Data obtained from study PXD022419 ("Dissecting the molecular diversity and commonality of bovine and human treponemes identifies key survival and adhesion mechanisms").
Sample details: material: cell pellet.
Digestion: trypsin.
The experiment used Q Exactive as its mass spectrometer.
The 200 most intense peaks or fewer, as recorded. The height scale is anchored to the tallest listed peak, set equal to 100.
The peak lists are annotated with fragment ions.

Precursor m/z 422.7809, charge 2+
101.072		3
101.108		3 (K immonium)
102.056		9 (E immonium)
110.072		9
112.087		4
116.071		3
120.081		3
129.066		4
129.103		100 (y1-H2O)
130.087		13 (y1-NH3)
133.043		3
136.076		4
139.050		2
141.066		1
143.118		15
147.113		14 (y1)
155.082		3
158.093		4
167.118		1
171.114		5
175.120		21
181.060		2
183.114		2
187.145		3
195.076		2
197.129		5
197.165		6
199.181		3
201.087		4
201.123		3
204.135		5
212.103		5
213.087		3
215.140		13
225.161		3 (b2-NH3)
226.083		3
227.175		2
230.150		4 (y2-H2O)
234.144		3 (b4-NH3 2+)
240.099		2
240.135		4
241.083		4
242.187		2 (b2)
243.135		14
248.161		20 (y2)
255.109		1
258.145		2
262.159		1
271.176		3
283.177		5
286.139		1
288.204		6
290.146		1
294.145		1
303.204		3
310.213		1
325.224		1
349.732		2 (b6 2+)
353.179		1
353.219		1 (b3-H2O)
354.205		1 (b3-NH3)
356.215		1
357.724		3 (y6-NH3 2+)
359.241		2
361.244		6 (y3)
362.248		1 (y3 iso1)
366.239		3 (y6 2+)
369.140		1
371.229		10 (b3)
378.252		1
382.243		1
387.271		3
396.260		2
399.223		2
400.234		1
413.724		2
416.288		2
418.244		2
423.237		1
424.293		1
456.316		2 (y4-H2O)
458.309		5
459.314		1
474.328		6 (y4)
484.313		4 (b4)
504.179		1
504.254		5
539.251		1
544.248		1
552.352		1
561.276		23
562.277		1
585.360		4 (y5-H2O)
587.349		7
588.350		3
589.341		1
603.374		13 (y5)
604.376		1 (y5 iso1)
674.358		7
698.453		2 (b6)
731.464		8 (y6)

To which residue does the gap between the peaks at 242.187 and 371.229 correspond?
Difference 129.042, in line with glutamate (E) (residue mass 129.043).

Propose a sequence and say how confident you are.
LKELITK 95%

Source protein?
Anti-sigma factor antagonist (HMPREF9195_01937, A0AA87TEG5, Treponema medium), residues 28 to 34 (shared; other genes: 1).

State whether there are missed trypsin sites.
Yes: after K2 (1 in all).

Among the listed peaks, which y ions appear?
y1, y2, y3, y4, y5 and y6.